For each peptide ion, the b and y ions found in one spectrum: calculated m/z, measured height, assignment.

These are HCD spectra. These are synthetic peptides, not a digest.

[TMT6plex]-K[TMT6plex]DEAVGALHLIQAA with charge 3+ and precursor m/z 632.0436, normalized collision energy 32
289.151	5	y3
351.731	8	b2^2
402.235	1	y4
416.252	2	b3^2
451.771	2	b4^2
501.305	2	b5^2
529.816	4	b6^2
565.335	35	b7^2
621.877	100	b8^2
690.406	29	b9^2
746.948	8	b10^2
803.490	3	b11^2
1129.662	1	b7
1242.746	4	b8

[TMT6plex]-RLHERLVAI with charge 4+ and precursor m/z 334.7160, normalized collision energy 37
132.102	11	y1
193.639	5	b1^2
203.139	2	y2
250.181	1	b2^2
307.858	100	b5^3
318.711	7	b3^2
345.552	16	b6^3
378.575	10	b7^3
383.232	10	b4^2
386.271	2	b1
461.283	18	b5^2
475.793	1	y8^2
517.825	5	b6^2
567.359	4	b7^2
765.457	2	b4

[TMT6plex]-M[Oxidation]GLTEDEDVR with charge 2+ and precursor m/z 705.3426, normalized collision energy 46
175.119	40	y1
274.187	100	y2
377.206	1	b1
389.214	4	y3
434.227	2	b2
518.257	9	y4
547.311	1	b3
633.284	3	y5
762.326	4	y6
863.374	2	y7
1033.480	6	y9

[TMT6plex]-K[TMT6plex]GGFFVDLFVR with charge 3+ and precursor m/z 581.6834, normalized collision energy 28
175.119	14	y1
274.187	1	y2
294.218	3	b1^2
322.728	1	b2^2
351.239	2	b3^2
421.256	1	y3
424.773	3	b4^2
498.308	6	b5^2
534.340	38	y4
547.842	4	b6^2
605.355	100	b7^2
649.367	3	y5
661.897	16	b8^2
735.431	17	b9^2
748.435	2	y6
784.966	8	b10^2
895.504	1	y7
1042.572	1	y8

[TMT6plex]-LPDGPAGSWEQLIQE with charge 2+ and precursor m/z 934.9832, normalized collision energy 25
276.119	100	y2
343.254	75	b1
389.203	36	y3
502.287	8	y4
555.334	34	b3
612.355	12	b4
630.346	5	y5
780.445	31	b6
837.467	19	b7
924.499	37	b8
1110.578	32	b9
1239.621	17	b10
1367.679	22	b11
1480.763	20	b12
1593.847	22	b13

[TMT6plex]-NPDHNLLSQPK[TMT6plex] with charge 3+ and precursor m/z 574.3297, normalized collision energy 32
237.168	3	y2^2
344.213	2	b1
347.180	20	b4^2
376.276	6	y1
404.201	100	b5^2
460.743	61	b6^2
473.328	62	y2
517.285	12	b7^2
556.293	9	b3
560.801	5	b8^2
601.387	4	y3
624.830	3	b9^2
688.419	22	y4
693.352	5	b4
801.503	8	y5
807.395	2	b5
914.587	2	y6

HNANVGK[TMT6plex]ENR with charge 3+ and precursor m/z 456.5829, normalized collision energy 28
175.119	2	y1
252.109	18	b2
289.162	7	y2
323.146	2	b3
416.746	4	y5^2
437.189	2	b4
466.280	4	y6^2
523.301	8	y7^2
540.293	12	b8^2
558.820	54	y8^2
597.315	2	b9^2
615.841	100	y9^2

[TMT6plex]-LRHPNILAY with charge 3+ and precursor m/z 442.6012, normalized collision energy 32
182.081	56	y1
253.118	11	y2
318.711	4	b3^2
343.254	1	b1
367.237	3	b4^2
424.259	94	b5^2
480.801	100	b6^2
499.355	3	b2
537.343	97	b7^2
572.861	40	b8^2
636.414	2	b3
847.510	4	b5
960.594	5	b6

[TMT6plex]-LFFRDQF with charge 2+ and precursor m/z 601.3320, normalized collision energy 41
166.086	20	y1
343.254	75	b1
397.250	17	b4^2
454.763	67	b5^2
490.323	100	b2
518.792	8	b6^2
565.273	13	y4
637.391	43	b3
712.341	20	y5
859.410	25	y6
908.519	5	b5

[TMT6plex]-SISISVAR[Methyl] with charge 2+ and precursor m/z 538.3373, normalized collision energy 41
189.135	100	y1
260.172	5	y2
317.202	34	b1
430.286	14	b2
446.272	6	y4
517.318	29	b3
559.356	4	y5
630.402	16	b4
646.388	10	y6
717.434	31	b5
759.472	7	y7
816.503	6	b6
887.540	4	b7